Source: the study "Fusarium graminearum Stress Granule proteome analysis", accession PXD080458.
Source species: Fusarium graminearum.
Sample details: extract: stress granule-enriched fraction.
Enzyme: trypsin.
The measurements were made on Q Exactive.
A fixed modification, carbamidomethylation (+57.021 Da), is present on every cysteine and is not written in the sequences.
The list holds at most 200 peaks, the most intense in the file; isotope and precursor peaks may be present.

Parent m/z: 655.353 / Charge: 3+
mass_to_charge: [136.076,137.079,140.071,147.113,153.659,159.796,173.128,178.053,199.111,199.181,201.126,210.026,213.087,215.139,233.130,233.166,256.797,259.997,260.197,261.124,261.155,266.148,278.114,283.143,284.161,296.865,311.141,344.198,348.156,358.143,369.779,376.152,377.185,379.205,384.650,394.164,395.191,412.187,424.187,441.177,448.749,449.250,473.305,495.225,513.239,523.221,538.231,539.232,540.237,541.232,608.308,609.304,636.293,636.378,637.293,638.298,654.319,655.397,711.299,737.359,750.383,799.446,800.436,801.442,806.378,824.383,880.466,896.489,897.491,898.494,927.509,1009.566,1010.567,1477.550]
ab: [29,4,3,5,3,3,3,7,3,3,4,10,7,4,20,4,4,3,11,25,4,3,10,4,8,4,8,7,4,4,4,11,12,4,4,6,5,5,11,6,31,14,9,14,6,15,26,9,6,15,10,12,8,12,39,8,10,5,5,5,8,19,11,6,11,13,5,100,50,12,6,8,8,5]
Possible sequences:
1. ETYFITSILPYYNVLK 0.99
Molecular formula: C96H142N18O26; Monoisotopic mass: 1963.0343 Da; Explained intensity: 70%; Cleavages seen: 9 of 15; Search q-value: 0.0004; Precursor neutral mass: 1963.037 Da; Residues whose order the peaks leave open: E1-Y3, I5-I8, N13-V14
Annotated peaks:
ion	m/z
imm(Y)	136.076
imm(Y) 13C	137.079
y1+	147.113
int(SI-CO)	173.128
int(SI)	201.126
b2-H2O+	213.087
int(IT)	215.139
int(PY-CO)	233.130
y2+	260.197
int(PY)	261.124
int(YN)	278.114
int(YF-CO)	283.143
int(YF)	311.141
b3-H2O+	376.152
int(YNV)	377.185
b3+	394.164
int(TYF)	412.187
int(PYY)	424.187
int(YYN)	441.177
y7++	448.749
y7++ 13C	449.250
y4+	473.305
a4+	513.239
b4-H2O+	523.221
int(PYYN)	538.231
int(PYYN) 13C	539.232
int(PYYN) 13C2	540.237
b4+	541.232
b5-H2O+	636.293
y5+	636.378
b6-H2O+	737.359
int(PYYNVL)	750.383
y6+	799.446
b7-H2O+	824.383
y7+	896.489
y7+ 13C	897.491
y7+ 13C2	898.494
y8+	1009.566
y8+ 13C	1010.567